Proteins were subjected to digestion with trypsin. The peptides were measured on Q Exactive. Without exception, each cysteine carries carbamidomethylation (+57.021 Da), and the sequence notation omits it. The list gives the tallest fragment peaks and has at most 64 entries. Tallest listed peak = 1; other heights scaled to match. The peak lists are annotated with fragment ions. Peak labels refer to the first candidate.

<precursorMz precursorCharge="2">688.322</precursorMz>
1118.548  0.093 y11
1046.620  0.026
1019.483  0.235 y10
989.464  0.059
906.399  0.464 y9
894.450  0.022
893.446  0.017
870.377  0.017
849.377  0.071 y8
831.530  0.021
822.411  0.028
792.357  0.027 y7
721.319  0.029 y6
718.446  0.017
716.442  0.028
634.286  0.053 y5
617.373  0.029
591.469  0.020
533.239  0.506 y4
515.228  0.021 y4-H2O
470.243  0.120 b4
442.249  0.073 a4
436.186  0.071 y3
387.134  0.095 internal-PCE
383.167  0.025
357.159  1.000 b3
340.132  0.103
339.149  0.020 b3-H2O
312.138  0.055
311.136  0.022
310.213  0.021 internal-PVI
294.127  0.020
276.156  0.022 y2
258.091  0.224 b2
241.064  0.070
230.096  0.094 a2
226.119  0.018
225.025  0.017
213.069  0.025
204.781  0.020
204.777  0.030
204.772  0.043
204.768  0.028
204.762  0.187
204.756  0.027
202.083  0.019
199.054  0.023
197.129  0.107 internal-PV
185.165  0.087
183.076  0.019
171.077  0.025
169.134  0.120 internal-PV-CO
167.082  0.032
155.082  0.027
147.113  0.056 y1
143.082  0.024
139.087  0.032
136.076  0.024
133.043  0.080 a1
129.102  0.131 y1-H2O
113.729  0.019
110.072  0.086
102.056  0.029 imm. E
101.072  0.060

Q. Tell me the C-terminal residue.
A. That is lysine (K).

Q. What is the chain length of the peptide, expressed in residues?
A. The peptide has 13 residues.

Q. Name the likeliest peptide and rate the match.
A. {"CPVIGGASTPCEK": "almost certain"}

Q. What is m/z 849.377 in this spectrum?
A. The peak at m/z 849.377 belongs to y8, i.e. the last 8 residues (GASTPCEK), charge 1+.

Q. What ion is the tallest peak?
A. What appears at m/z 357.159 is b3, namely the first 3 residues (CPV), charge 1+.